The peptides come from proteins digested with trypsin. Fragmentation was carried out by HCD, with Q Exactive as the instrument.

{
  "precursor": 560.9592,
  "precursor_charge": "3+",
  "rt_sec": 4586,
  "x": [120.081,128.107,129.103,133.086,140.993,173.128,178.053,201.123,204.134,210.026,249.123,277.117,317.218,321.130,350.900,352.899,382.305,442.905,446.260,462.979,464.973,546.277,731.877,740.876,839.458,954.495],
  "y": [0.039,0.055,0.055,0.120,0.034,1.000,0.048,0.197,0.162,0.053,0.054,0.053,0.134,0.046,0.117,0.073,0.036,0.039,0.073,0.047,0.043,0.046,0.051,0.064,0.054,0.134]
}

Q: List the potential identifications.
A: SLEFLHN[Deamidated]FFVELGK (confidence 98%)

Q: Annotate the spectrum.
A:
120.081: imm(F)
129.103: y1-18
173.128: a2
201.123: b2
204.134: y2
249.123: EF-28 internal
277.117: EF internal
317.218: y3
446.260: y4
546.277: y9^2+
731.877: y12-18^2+
740.876: y12^2+
839.458: y7
954.495: y8

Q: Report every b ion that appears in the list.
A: b2.

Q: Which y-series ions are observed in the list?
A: y2, y3, y4, y7, y8, y9 and y12.